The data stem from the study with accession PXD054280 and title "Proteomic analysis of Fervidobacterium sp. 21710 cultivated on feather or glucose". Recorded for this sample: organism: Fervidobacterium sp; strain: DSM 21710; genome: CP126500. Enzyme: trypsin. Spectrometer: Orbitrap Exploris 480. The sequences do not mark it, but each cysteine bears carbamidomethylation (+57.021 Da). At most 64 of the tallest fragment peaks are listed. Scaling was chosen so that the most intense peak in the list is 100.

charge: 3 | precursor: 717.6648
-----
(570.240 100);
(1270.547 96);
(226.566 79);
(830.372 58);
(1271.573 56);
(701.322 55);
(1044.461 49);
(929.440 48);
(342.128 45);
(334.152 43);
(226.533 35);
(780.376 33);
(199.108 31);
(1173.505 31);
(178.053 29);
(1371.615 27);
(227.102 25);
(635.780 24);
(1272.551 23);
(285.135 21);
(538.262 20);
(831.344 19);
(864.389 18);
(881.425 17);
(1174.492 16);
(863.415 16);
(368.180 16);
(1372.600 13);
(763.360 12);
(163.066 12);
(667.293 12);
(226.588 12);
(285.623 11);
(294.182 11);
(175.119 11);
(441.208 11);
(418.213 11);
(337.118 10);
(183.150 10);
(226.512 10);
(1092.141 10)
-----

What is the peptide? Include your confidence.
FHNGNPLTPEDVEYSFER (0.99)

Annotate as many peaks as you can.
{"175.119": "y1", "199.108": "internal-TP", "227.102": "internal-PE", "285.135": "b2", "285.623": "b5++", "334.152": "b6++", "342.128": "internal-PED", "538.262": "y4", "570.240": "b5", "635.780": "y10++", "667.293": "b6", "701.322": "y5", "763.360": "b7-NH3", "780.376": "b7", "830.372": "y6", "863.415": "b8-H2O", "864.389": "b8-NH3", "881.425": "b8", "929.440": "y7", "1044.461": "y8", "1173.505": "y9", "1270.547": "y10", "1371.615": "y11"}

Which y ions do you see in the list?
y1, y4, y5, y6, y7, y8, y9, y10 and y11.

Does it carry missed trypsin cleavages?
No missed cleavages.

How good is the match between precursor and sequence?
The m/z calculates to 717.6641, so the error is +1.0 ppm.